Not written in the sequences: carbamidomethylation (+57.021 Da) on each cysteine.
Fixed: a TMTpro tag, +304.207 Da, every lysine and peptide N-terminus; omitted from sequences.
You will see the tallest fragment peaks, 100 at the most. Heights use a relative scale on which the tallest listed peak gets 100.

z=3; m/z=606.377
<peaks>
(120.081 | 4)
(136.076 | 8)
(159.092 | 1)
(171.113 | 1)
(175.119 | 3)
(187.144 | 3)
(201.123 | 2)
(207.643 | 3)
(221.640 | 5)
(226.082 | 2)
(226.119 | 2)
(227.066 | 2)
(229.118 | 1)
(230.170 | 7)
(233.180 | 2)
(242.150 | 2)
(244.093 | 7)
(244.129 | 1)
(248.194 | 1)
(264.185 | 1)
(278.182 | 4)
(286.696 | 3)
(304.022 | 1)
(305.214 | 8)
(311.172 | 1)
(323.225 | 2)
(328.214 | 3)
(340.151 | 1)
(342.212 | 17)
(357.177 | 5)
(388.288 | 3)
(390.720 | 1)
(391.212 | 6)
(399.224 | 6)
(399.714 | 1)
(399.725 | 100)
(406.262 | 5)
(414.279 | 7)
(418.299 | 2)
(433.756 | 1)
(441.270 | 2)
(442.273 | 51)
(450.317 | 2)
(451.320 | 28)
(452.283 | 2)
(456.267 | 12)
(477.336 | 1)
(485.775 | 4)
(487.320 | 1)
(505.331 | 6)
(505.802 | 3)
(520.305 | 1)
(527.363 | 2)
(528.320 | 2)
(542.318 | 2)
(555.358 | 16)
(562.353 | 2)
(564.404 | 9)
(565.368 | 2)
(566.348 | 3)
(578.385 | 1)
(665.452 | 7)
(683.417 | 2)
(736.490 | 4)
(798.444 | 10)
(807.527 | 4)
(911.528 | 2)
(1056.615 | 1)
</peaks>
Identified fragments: 451.320: y1, 564.404: y2, 665.452: y3, 736.490: y4, 807.527: y5, 442.273: b1, 221.640: b1++, 555.358: b2, 278.182: b2++, 683.417: b3, 342.212: b3++, 798.444: b4, 399.725: b4++, 911.528: b5, 456.267: b5++, 505.802: b6++, 390.720: b4-H2O++, 391.212: b4-NH3++, 414.279: a1, 527.363: a2, 171.113: VA internal, 201.123: DI-CO internal, 226.119: AAT-H2O internal, 229.118: DI internal, 242.150: IQ internal, 244.093: QD internal, 244.129: AAT internal, 357.177: IQD internal, 399.224: DIVA internal, 305.214: cleaved tag
Proposed peptide: HIQDIVAATLK
Reliability: 0.99
PTMs: only the fixed ones
Elemental formula: C70[13C]14H143N17[15N]4O22
Monoisotopic mass: 1816.1068 Da
Bond coverage: 10 of 10
Taxon: Rattus norvegicus
Neutral mass: 1816.109 Da
Order not shown by the fragments: none

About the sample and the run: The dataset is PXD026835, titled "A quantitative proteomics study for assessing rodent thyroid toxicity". The specimen is from Rattus norvegicus. Conditions of this sample: strain: Wistar (RjHan:WI), male; material: liver; fraction: 1. Enzyme: trypsin. Instrument: Q Exactive HF, HCD.